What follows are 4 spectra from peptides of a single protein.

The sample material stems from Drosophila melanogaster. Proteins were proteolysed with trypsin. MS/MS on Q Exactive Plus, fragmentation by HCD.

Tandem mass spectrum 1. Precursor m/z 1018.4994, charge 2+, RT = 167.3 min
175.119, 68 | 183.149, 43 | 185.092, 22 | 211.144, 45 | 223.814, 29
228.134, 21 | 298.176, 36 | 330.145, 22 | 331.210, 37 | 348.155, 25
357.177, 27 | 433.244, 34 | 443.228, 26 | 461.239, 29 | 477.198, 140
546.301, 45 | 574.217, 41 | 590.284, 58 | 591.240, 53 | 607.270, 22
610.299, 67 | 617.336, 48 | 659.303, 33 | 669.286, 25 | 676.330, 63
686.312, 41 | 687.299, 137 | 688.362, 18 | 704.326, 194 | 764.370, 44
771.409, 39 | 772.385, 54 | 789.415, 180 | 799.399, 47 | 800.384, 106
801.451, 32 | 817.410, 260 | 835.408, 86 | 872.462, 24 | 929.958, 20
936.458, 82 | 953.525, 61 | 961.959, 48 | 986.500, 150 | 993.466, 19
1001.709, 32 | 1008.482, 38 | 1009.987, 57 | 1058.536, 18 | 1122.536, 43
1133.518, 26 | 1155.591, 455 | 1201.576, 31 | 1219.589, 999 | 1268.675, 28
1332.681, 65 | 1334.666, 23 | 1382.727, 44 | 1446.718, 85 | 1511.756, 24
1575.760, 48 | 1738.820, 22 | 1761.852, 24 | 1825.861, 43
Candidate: LPSYENLPWTAM(+15.99)AGSAGVR
Chance of being right: 0.99
Runners-up: none found
Peak identities: 1219.589 (y12); 1155.591 (y12-CH4SO); 817.410 (b7); 704.326 (b6); 789.415 (a7); 986.500 (prec-CH4SO++); 477.198 (internal PSYE); 687.299 (b6-NH3); 800.384 (b7-NH3); 835.408 (y9); 1446.718 (y14); 936.458 (y10); 175.119 (y1); 610.299 (y12++); 1332.681 (y13); 676.330 (a6); 590.284 (b5); 1009.987 (prec-NH3++); 591.240 (internal PSYEN); 961.959 (y18++); 1575.760 (y15); 617.336 (y7); 799.399 (b7-H2O); 211.144 (b2); 546.301 (y6); 764.370 (y8); 1382.727 (y14-CH4SO); 183.149 (a2); 1122.536 (y11); 1825.861 (y17); 686.312 (b6-H2O); 771.409 (y9-CH4SO); 331.210 (y3); 298.176 (b3); 433.244 (a4); 461.239 (b4); 1268.675 (y13-CH4SO); 357.177 (internal ENL); 443.228 (b4-H2O); 348.155 (internal PSY); 872.462 (y10-CH4SO); 1511.756 (y15-CH4SO); 1761.852 (y17-CH4SO); 1738.820 (y16); 185.092 (internal PS); 330.145 (internal PSY-H2O); 228.134 (internal NL); 929.958 (y18-CH4SO++); 1058.536 (y11-CH4SO)

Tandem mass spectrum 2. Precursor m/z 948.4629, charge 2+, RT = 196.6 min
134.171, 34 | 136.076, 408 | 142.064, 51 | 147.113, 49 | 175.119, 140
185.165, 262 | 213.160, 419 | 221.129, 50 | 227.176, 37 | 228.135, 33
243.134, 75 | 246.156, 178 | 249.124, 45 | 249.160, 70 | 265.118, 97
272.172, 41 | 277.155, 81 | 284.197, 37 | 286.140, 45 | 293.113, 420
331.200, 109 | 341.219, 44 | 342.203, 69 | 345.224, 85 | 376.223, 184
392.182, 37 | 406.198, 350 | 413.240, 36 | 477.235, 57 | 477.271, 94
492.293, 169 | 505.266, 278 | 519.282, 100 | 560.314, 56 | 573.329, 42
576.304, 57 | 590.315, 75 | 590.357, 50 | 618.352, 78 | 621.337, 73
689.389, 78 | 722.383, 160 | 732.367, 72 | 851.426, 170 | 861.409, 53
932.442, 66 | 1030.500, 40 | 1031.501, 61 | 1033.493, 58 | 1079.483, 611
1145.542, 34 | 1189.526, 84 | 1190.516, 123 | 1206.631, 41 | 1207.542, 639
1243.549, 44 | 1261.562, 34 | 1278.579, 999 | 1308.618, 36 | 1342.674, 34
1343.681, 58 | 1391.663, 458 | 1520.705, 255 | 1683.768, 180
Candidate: VLYELAQC(+125.05)ETEFVAR
Chance of being right: 0.99
Runners-up: none found
Peak identities: 1278.579 (y10); 1207.542 (y9); 1079.483 (y8); 1391.663 (y11); 293.113 (internal YE); 213.160 (b2); 136.076 (Y immonium); 406.198 (internal LYE); 505.266 (b4); 185.165 (a2); 1520.705 (y12); 376.223 (b3); 1683.768 (y13); 246.156 (y2); 851.426 (y7); 492.293 (y4); 722.383 (y6); 175.119 (y1); 1190.516 (y9-NH3); 519.282 (internal LYEL); 265.118 (internal YE-CO); 477.271 (a4); 345.224 (y3); 1189.526 (y9-H2O); 277.155 (internal LY); 689.389 (b6); 618.352 (b5); 243.134 (internal EL); 621.337 (y5); 249.160 (internal LY-CO); 477.235 (internal YELA); 590.357 (a5); 1261.562 (y10-NH3)

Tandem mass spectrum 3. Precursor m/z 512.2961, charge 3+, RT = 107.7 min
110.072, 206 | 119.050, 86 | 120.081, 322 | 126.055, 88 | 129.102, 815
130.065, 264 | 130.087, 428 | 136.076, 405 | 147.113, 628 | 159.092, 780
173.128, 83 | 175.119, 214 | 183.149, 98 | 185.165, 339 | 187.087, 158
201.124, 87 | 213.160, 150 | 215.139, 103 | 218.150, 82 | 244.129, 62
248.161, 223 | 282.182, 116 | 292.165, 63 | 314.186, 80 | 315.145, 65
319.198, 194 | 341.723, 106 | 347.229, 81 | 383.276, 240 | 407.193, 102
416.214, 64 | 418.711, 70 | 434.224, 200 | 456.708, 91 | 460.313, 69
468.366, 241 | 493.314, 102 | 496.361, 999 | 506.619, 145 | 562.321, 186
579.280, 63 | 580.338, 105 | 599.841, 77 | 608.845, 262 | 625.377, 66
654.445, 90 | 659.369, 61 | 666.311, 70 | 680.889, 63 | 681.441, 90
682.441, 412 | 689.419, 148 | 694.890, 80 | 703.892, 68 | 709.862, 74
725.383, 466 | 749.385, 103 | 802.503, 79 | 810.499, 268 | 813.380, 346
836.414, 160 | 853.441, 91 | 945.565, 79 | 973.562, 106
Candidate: RLLIWQYKDTAK
Chance of being right: 0.99
Runners-up: none found
Peak identities: 496.361 (b4); 129.102 (y1-H2O); 159.092 (W immonium); 147.113 (y1); 725.383 (y6); 130.087 (y1-NH3); 682.441 (b5); 136.076 (Y immonium); 810.499 (b6); 608.845 (b9++); 468.366 (a4); 383.276 (b3); 434.224 (y4); 319.198 (y3); 562.321 (y5); 836.414 (y7-NH3); 506.619 (prec-NH3+++); 973.562 (b7); 341.723 (b5++); 407.193 (internal YKD); 853.441 (y7); 654.445 (a5); 201.124 (y2-NH3); 218.150 (y2); 694.890 (b11++); 945.565 (a7); 599.841 (b9-H2O++); 418.711 (y7-NH3++); 315.145 (internal WQ); 416.214 (y4-H2O); 680.889 (y11-H2O++); 292.165 (internal YK); 244.129 (internal KD); 659.369 (b10++)

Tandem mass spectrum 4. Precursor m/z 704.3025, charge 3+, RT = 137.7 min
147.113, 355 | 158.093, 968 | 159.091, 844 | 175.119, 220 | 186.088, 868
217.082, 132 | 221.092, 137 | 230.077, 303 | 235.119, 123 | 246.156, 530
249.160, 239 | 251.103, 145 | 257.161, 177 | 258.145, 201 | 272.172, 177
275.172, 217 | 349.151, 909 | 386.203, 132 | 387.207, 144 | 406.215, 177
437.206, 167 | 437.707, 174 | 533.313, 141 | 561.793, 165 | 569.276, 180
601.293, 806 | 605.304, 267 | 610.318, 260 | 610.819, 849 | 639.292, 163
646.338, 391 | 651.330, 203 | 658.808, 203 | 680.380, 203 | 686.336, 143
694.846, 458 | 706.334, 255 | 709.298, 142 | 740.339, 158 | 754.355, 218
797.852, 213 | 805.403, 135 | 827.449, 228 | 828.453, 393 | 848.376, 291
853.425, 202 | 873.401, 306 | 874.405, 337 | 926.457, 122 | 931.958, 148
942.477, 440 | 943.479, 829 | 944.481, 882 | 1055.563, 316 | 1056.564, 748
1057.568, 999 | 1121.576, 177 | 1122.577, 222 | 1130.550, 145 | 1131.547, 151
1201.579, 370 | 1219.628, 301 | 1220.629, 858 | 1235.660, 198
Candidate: DNWTDYDPNNAVHYMQK
Chance of being right: 0.99
Runners-up: none found
Peak identities: 159.091 (W immonium); 601.293 (y10++); 1201.579 (y10); 147.113 (y1); 230.077 (b2); 848.376 (y14++); 706.334 (y5); 275.172 (y2); 797.852 (y13++); 658.808 (y11++); 258.145 (y2-NH3); 569.276 (y4); 406.215 (y3); 257.161 (y2-H2O); 740.339 (y12++); 805.403 (y6)

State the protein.
Nuclear pore complex protein Nup133 (Nup133, Q9VCW3).

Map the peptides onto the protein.
RLLIWQYKDTAK (123-134), LPSYENLPWTAMAGSAGVR (804-822), VLYELAQCETEFVAR (997-1011), DNWTDYDPNNAVHYMQK (1119-1135).

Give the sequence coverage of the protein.
63 of its 1200 residues (5%).